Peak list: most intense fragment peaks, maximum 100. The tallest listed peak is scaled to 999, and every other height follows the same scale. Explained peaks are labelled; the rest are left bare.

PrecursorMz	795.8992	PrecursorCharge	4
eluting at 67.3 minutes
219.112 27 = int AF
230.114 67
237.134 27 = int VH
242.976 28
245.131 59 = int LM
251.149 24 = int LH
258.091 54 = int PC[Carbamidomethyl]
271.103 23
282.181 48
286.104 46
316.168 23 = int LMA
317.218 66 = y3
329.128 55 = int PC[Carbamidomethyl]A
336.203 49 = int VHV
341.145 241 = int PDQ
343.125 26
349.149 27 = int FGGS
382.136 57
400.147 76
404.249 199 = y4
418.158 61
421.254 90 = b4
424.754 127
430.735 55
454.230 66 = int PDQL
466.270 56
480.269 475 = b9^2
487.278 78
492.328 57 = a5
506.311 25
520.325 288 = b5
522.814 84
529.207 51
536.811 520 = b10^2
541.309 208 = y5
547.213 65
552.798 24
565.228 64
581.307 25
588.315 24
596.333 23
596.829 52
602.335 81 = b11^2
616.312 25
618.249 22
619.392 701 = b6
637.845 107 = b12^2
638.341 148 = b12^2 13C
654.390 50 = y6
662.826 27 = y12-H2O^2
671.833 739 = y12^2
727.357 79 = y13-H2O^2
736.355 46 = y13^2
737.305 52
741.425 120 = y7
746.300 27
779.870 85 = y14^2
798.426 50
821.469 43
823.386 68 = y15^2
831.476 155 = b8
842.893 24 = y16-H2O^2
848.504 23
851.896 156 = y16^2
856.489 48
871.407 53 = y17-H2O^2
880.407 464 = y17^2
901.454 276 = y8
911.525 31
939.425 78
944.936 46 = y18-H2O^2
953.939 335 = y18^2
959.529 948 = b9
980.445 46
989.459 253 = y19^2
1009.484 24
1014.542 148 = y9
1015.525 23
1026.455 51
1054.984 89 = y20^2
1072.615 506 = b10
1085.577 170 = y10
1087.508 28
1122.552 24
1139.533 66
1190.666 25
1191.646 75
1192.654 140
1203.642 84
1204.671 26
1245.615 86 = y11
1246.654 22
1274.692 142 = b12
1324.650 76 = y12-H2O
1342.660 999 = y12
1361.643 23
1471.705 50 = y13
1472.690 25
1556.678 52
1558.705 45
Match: IAVHVVPDQLMAFGGSSEPC[Carbamidomethyl]ALC[Carbamidomethyl]SLHSIGK
How sure: firm, 99%
Formula: C138H222N38O42S3; Precursor mass error: +3.5 ppm; Bonds covered: 23 of 29; Organism: Homo sapiens; Neutral mass: 3179.568 Da; Residues whose order the peaks leave open: I1-H4, P7-D8, I28-K30

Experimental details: Organism(s): Homo sapiens. Sample conditions: strain: HCA2-hTert; material: primary fibroblasts; genotype: ATG7 knockout; treatment: heavy SILAC labeling (13C6 Arg, 13C6 Lys); time: 6 days of labeling; medium: SILAC MEM with 15% dialyzed FBS; setting: confluent quiescent culture. The peptide ions were fragmented by HCD.